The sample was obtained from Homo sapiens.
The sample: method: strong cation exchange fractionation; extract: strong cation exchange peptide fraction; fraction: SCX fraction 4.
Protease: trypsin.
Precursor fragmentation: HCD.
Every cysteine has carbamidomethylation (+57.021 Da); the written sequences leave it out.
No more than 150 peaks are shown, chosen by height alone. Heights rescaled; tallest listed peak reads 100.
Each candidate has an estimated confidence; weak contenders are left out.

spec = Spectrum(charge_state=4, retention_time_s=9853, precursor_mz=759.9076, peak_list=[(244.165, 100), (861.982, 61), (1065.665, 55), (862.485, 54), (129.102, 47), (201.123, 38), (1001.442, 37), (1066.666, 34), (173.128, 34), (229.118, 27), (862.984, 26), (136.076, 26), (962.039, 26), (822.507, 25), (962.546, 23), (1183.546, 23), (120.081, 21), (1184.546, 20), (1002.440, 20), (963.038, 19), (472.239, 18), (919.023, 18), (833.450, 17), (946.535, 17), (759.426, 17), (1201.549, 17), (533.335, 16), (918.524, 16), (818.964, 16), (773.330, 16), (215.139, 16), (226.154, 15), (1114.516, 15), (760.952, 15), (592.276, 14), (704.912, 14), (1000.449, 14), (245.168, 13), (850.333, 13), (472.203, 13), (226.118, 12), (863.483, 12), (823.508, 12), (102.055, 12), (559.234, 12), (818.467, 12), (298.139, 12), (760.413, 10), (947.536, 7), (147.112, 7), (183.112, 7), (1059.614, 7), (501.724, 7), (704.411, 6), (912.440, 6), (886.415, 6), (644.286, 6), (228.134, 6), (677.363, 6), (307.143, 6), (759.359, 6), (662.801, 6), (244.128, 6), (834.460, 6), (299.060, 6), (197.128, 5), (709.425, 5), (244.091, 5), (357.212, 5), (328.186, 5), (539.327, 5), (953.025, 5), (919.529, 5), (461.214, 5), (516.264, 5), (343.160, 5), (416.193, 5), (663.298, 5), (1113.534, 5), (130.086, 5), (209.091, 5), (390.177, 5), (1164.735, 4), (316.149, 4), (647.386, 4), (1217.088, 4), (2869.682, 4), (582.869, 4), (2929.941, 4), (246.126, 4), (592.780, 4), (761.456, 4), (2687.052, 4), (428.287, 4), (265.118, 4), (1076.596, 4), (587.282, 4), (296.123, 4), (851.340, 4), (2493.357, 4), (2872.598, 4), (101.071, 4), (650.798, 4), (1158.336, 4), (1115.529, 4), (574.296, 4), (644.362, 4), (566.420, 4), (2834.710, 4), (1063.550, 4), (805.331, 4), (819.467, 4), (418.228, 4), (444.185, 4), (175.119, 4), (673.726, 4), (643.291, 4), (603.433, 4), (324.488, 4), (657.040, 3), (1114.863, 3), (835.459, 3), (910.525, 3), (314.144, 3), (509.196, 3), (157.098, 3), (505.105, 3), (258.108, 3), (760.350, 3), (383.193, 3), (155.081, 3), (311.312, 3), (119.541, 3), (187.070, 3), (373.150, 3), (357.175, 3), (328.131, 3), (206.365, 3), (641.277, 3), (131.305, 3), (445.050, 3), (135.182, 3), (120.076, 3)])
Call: DKLDGN[Deamidated]ELDLSLSDLNEVPVKELAALPK
Reliability: firm
Formula: C133H222N32O48
Backbone bonds with an ion: 18 of 27
From protein: Leucine-rich repeat-containing protein 59 (LRRC59, Q96AG4)
Species: Homo sapiens
Precursor neutral mass: 3035.601 Da
Residues the ladder does not order: D1-K2, G5-N6, D14-L15, P19-A24, A25-L26
Fragment annotation: 244.165 is y2, 861.982 is y16^2+, 1065.665 is y10, 862.485 is y16^2+ 13C, 129.102 is y1-H2O, 201.123 is int. LS, 1001.442 is b9, 1066.666 is y10 13C, 173.128 is int. LS-CO, 229.118 is int. LD, 862.984 is y16^2+ 13C2, 962.039 is y18^2+, 962.546 is y18^2+ 13C, 1183.546 is b11-H2O, 1184.546 is b11-H2O 13C, 1002.440 is b9 13C, 472.239 is b4, 919.023 is y17^2+ 13C, 1201.549 is b11, 533.335 is y10^2+, 918.524 is y17^2+, 818.964 is y15^2+ 13C, 773.330 is b7, 226.154 is y2-H2O, 1114.516 is b10, 592.276 is b11-H2O^2+, 245.168 is y2 13C, 472.203 is int. DLNE, 226.118 is b2-H2O, 863.483 is y16^2+ 13C3, 102.055 is immonium E, 818.467 is y15^2+, 298.139 is int. DLS-H2O, 147.112 is y1, 183.112 is int. LS-H2O, 704.411 is y13^2+, 886.415 is b8, 644.286 is b6, 228.134 is int. LN, 244.128 is b2, 197.128 is int. VP, 244.091 is int. NE, 357.212 is b3, 919.529 is y17^2+ 13C2, 343.160 is int. DLN, 130.086 is y1-NH3, 1164.735 is y11, 316.149 is int. DLS, 647.386 is y12^2+, 582.869 is y11^2+, 592.780 is b11-H2O^2+ 13C, 428.287 is y4, 1115.529 is b10 13C, 819.467 is y15^2+ 13C2, 357.175 is int. LNE